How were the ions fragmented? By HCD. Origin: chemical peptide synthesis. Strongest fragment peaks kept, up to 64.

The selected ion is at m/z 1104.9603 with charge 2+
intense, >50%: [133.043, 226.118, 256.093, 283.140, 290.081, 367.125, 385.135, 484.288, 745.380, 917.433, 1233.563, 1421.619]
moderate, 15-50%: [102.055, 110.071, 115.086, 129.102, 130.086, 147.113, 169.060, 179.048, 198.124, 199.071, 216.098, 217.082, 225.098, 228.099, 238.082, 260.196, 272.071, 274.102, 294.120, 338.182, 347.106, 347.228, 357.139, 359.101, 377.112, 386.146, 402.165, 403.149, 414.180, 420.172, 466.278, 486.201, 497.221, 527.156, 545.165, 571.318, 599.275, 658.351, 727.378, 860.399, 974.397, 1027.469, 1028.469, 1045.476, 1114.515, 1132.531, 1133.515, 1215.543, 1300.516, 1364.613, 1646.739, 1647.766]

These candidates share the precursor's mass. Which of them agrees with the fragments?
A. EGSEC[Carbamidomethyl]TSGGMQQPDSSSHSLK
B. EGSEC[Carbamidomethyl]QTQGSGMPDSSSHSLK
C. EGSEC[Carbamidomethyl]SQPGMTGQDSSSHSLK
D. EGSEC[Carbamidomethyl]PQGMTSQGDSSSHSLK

Answer: D

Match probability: 0.99
Peak assignments: 102.055 is a1 | 110.071 is immonium H | 129.102 is y1-H2O | 130.086 is y1-NH3 | 133.043 is immonium C(cam) | 147.113 is y1 | 169.060 is b2-H2O | 198.124 is internal PQ-CO | 199.071 is internal SE-H2O | 216.098 is internal SQ | 217.082 is internal SE | 225.098 is internal SH | 226.118 is internal PQ | 256.093 is b3-H2O | 260.196 is y2 | 272.071 is internal EC[Carbamidomethyl]-H2O | 274.102 is b3 | 283.140 is internal PQG | 290.081 is internal EC[Carbamidomethyl] | 338.182 is internal HSL | 347.228 is y3 | 359.101 is internal SEC[Carbamidomethyl]-H2O | 377.112 is internal SEC[Carbamidomethyl] | 385.135 is b4-H2O | 386.146 is internal C[Carbamidomethyl]PQ | 403.149 is b4 | 414.180 is internal PQGM | 466.278 is y4-H2O | 484.288 is y4 | 545.165 is b5-H2O | 571.318 is y5 | 658.351 is y6 | 727.378 is y7-H2O | 745.380 is y7 | 860.399 is y8 | 917.433 is y9 | 1027.469 is y10-H2O | 1028.469 is y10-NH3 | 1045.476 is y10 | 1114.515 is y11-H2O | 1132.531 is y11 | 1215.543 is y12-H2O | 1233.563 is y12 | 1364.613 is y13 | 1421.619 is y14 | 1646.739 is y16